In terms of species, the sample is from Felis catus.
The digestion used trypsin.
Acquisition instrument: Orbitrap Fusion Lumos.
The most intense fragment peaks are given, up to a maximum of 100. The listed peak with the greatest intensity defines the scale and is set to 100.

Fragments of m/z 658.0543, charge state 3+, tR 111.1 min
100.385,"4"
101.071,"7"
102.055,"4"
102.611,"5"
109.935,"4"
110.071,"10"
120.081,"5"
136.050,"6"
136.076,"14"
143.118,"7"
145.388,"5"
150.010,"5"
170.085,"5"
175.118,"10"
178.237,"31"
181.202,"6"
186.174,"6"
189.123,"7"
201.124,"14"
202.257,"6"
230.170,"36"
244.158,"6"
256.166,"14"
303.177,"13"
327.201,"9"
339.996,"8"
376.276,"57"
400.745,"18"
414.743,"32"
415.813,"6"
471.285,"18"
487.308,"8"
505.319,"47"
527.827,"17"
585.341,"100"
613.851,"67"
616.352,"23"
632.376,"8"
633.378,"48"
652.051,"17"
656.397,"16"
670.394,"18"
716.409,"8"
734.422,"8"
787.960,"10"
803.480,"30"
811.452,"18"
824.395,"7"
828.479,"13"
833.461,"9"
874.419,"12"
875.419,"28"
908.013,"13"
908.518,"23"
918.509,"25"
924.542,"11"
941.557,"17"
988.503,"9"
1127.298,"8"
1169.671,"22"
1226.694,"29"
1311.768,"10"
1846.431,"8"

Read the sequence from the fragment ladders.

Neutral mass 1971.141 Da (precursor m/z 658.0543, 3+).

y ions: C-terminus first, starting mass water plus a proton (19.018):
y1 376.276: +357.258 = K(+229.16)
y2 505.319: +129.043 = E
y3 633.378: +128.059 = Q
y5 803.480: +170.102 = a gap (could be A + V, or G + L/I, in either order)
y6 918.509: +115.029 = D
From the final y ion to the whole peptide (MH+): 1053.64 = a gap of unknown composition

b ladder as read from the N-terminus, with a proton (1.007) as the base:
b? 828.479: +827.472 = a gap of unknown composition
b? 941.557: +113.078 = L/I
b? 1169.671: +228.114 = a gap (could be D + L/I, or E + V, in either order)
b? 1226.694: +57.023 = G

Given the precursor mass, the b ion at 941.557 and the y ion at 918.509 break bonds that are 113.09 apart: L/I
Given the precursor mass, the b ion at 1226.694 and the y ion at 633.378 break bonds that are 113.08 apart: L/I

Together the steps give {827.472}LLDGLQEK(tmt), with each open stretch written as its mass. Each L may be isoleucine.

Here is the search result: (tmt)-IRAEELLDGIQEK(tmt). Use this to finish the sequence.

The gap of 827.472 is (tmt)-IRAEE, calculated 827.470.
Total: 1971.141 Da calculated, 1971.141 Da from the precursor.

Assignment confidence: very high, 99%
Annotation:
101.071	immonium Q
102.055	immonium E
230.170	whole tag
244.158	y2-18^2+
376.276	y1
414.743	b5^2+
471.285	b6^2+
487.308	y2-18
505.319	y2
527.827	b7^2+
585.341	b8^2+
613.851	b9^2+
616.352	y3-17
633.378	y3
652.051	precursor-18^3+
670.394	b10^2+
734.422	b11^2+
803.480	y5
811.452	b5-17
828.479	b5
918.509	y6
924.542	b6-17
941.557	b6
1169.671	b8
1226.694	b9